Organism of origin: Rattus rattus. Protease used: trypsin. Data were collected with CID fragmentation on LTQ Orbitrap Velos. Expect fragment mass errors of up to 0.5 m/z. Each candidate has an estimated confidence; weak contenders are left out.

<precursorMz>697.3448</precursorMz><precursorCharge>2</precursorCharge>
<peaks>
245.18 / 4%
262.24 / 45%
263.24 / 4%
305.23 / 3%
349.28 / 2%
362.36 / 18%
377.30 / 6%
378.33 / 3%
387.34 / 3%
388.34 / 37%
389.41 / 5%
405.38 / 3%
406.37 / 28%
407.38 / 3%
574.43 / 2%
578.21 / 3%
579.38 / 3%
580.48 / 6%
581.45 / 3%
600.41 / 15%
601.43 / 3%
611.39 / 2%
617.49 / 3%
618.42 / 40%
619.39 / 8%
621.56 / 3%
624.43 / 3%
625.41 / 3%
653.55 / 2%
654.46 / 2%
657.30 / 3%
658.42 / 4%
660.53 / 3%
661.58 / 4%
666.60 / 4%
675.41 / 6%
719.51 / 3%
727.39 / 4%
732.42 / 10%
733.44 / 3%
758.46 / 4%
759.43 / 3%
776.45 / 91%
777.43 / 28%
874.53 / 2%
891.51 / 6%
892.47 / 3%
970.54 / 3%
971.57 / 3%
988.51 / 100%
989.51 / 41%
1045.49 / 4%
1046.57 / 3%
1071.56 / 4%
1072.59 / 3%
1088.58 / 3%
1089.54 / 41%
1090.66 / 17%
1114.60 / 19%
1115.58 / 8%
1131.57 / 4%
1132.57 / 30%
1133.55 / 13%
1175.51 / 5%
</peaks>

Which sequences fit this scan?
(itraq8)-TPDTPNSDSR
Confidence in the match: 0.99

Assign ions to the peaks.
245.18 (y2-NH3) | 262.24 (y2) | 377.30 (y3) | 406.37 (b1) | 407.38 (b1 iso1) | 600.41 (b3-H2O) | 618.42 (b3) | 619.39 (b3 iso1) | 657.30 (y6-H2O) | 658.42 (y6-NH3) | 675.41 (y6) | 719.51 (b4) | 758.46 (y7-H2O) | 776.45 (y7) | 777.43 (y7 iso1) | 874.53 (y8-NH3) | 891.51 (y8) | 892.47 (y8 iso1) | 970.54 (y9-H2O) | 988.51 (y9) | 989.51 (y9 iso1) | 1114.60 (b8-H2O) | 1132.57 (b8) | 1133.55 (b8 iso1)

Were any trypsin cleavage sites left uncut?
There are none.

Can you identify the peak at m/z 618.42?
What appears at m/z 618.42 is b3, namely the first 3 residues (TPD), charge 1+.

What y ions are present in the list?
y2, y3, y6, y7, y8 and y9.